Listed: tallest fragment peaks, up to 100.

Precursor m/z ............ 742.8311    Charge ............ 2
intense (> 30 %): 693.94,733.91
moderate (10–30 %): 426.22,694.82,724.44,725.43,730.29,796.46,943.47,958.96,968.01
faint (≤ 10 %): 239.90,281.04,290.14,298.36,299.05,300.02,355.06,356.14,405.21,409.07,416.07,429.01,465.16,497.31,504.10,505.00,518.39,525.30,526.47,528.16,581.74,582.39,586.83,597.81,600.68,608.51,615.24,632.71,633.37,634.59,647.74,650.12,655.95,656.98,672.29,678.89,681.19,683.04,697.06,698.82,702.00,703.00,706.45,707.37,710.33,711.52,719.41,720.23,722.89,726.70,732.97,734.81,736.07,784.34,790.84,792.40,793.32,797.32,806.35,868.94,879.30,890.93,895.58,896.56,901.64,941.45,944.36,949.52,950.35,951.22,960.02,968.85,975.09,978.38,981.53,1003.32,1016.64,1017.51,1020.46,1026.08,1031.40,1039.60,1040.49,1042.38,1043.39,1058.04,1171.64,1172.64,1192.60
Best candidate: QGQEVM[Oxidation]YDLEEK
Posterior probability: 99%
Could also be: n/a
Calculated monoisotopic mass: 1483.6501 Da
Mass error: -1.6 ppm
Neutral mass: 1483.648 Da
Residues whose order the peaks leave open: Q1-E4, E10-K12
Identified fragments: y3 (405.21), b4-17 (426.22), y4 (518.39), b5-17 (525.30), y5 (633.37), b6-17 (672.29), prec-18(2+) (733.91), y6 (796.46), y6 iso1 (797.32), y7 (943.47), y7 iso1 (944.36), b8-17 (950.35), b8-17 iso1 (951.22), y8 (1042.38)

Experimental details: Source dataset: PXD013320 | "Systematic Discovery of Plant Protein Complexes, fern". Derived from Ceratopteris richardii. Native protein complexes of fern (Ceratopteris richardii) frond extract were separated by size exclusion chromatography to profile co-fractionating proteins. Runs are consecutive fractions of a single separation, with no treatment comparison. The sample: run type: fraction series; material: frond extract; extract: native extract, size exclusion chromatography. Protease used: trypsin. Measurements were performed with Orbitrap Fusion as the instrument. Fragment tolerance: 0.5 m/z.